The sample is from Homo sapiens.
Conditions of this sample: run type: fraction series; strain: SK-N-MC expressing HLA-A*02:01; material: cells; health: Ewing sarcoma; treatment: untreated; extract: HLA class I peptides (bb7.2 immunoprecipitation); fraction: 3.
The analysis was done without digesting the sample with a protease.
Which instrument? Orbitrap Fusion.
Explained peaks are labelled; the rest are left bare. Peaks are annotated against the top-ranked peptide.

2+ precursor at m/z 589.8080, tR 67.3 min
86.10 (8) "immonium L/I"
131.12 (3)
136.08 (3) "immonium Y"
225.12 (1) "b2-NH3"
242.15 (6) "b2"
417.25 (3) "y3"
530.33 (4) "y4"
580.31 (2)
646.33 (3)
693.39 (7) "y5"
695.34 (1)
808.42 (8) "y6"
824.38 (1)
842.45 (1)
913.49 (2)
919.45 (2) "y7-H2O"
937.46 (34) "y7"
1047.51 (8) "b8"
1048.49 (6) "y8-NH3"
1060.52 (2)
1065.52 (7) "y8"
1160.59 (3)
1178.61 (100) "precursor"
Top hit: IQEDYLREL
Confidence: almost certain
Competing matches: n/a
Chemical formula: C52H83N13O18 | Backbone bonds with an ion: 7 of 8 | Neutral mass: 1177.601 Da | Stretches of unproven order: R7-E8